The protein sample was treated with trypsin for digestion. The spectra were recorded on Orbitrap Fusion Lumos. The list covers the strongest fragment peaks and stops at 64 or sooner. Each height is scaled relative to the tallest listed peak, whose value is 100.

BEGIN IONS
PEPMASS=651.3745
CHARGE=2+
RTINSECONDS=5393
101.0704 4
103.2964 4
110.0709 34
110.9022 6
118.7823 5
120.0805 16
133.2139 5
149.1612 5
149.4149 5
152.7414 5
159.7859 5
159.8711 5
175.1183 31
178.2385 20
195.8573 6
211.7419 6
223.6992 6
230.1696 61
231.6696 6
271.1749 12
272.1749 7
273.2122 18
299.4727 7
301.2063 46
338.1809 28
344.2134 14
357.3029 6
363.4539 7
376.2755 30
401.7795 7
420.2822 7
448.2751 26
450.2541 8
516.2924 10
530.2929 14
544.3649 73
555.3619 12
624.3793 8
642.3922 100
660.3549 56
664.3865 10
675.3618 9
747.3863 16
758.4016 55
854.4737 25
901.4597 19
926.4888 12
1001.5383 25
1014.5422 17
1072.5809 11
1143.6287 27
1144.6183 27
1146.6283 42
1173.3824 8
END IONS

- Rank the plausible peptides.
  1. (+229.16)-AFPDSPGLIR	confident, 99%

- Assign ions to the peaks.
  y1 = 175.1183, y5 = 555.3619, y6 = 642.3922, y8 = 854.4737, y9 = 1001.5383, b1 = 301.2063, b2 = 448.2751, b4 = 660.3549, b5 = 747.3863, b7 = 901.4597, b8 = 1014.5422, y2-NH3 = 271.1749, y6-H2O = 624.3793, a1 = 273.2122, a2 = 420.2822, immonium F = 120.0805, intact tag = 230.1696

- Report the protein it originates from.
  Sepiapterin reductase (SPR, A0ABI7XKL8), residues 147 to 156.

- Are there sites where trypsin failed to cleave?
  None present.

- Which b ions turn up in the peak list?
  b1, b2, b4, b5, b7 and b8.

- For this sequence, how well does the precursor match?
  The computed m/z is 651.3744; the error is therefore +0.2 ppm.